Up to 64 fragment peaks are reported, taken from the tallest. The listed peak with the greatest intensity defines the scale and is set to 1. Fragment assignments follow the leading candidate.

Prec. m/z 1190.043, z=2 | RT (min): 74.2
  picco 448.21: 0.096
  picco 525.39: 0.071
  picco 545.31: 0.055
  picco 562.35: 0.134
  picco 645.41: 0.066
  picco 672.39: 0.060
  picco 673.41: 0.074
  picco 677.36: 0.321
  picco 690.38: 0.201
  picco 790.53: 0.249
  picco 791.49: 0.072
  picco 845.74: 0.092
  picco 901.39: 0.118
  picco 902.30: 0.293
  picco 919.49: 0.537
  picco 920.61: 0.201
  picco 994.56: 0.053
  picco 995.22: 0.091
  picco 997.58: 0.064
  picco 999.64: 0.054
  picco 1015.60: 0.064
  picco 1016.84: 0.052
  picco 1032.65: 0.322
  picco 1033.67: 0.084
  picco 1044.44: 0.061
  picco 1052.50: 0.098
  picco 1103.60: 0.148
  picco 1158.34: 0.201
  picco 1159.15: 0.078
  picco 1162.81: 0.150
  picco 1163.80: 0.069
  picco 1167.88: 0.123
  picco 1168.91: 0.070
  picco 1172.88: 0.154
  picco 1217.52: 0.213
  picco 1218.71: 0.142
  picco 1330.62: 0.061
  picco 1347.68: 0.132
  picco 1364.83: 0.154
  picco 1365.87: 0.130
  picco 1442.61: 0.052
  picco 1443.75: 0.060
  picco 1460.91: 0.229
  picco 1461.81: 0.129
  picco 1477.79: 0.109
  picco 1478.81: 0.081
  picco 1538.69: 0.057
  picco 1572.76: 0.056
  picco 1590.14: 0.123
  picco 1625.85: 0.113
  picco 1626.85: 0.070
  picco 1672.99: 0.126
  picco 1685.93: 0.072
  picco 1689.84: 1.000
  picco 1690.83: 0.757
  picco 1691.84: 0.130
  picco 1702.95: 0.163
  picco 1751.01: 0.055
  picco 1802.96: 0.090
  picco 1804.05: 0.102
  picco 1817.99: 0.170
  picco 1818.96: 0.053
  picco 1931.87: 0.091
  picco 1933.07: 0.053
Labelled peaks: 448.21 [y4], 562.35 [y5 +N], 677.36 [y6 +D], 790.53 [y7 +I], 919.49 [y8 +E], 1032.65 [y9 +I], 1103.60 [y10 +A], 1217.52 [y11 +N], 1364.83 [y12 +M(ox)], 1477.79 [y13 +L], 1689.84 [y15 +PD], 845.74 [y15++], 1802.96 [y16 +L], 994.56 [y18++ +GQ], 690.38 [b6], 1162.81 [b10], 1347.68 [b12 +NA], 1460.91 [b13 +I], 1702.95 [b15 +EI], 1817.99 [b16 +D], 1931.87 [b17 +N], 545.31 [y5-NH3], 901.39 [y8-H2O], 672.39 [b6-H2O], 673.41 [b6-NH3], 997.58 [b9-H2O], 1330.62 [b12-NH3], 1442.61 [b13-H2O], 1443.75 [b13-NH3], 1572.76 [b14-NH3], 1685.93 [b15-NH3], 902.30 [b8 or y16++], 791.49 [y7 isotope], 920.61 [y8 isotope], 1033.67 [y9 isotope], 1163.80 [b10 isotope], 1218.71 [y11 isotope], 1365.87 [y12 isotope], 1461.81 [b13 isotope], 1478.81 [y13 isotope], 1690.83 [y15 isotope], 1804.05 [y16 isotope], 1818.96 [b16 isotope]
Proposed peptide: FEDGQLPDLM(ox)NAIEIDNN(deam)GTR (confidence 90%)
Molecular formula: C99H155N27O39S
Intensity explained: 80%
Bond coverage: 13 of 20
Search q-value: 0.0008
Taxon: Butyrivibrio fibrisolvens
Measured neutral mass: 2378.071 Da

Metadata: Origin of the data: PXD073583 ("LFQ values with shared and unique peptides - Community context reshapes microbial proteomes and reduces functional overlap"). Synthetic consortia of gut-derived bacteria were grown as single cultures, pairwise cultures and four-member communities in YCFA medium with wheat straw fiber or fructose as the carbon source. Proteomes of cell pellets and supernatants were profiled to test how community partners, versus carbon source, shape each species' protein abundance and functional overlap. Conditions of this sample: medium: YCFA medium. Enzymatic digestion was performed using trypsin. Fragmented using CID. Fragment masses are of low resolution, good to about 0.5 m/z.